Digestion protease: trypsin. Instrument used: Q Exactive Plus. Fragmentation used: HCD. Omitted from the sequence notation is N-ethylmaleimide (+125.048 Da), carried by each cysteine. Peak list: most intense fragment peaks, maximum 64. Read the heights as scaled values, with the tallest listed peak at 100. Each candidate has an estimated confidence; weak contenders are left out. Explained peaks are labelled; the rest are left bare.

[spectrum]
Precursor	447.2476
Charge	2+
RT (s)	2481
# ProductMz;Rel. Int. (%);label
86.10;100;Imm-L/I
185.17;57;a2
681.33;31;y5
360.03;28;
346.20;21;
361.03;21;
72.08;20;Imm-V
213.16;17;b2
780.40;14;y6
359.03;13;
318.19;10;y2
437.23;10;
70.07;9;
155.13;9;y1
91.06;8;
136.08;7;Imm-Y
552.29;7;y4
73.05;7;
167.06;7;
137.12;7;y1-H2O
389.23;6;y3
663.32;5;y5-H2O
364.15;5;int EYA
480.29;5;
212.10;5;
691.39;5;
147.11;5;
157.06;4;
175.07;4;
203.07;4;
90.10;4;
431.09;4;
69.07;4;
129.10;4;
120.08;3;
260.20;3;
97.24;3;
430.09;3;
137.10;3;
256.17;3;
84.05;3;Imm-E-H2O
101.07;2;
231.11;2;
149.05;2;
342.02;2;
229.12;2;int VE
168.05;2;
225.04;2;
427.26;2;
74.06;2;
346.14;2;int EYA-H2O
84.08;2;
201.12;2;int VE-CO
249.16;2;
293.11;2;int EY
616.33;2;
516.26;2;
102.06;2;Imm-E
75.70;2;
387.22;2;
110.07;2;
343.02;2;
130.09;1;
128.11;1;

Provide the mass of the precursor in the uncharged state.
892.481 Da, the result of (m/z minus 1.00728) times 2.

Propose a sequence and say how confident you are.
1. IVEYAYK(+8.01) 99%

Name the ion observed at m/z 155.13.
m/z 155.13 is assigned as y1, that is, the last residue (K), charge 1+.

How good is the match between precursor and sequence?
m/z calculated: 447.2466. Resulting error: +2.3 ppm.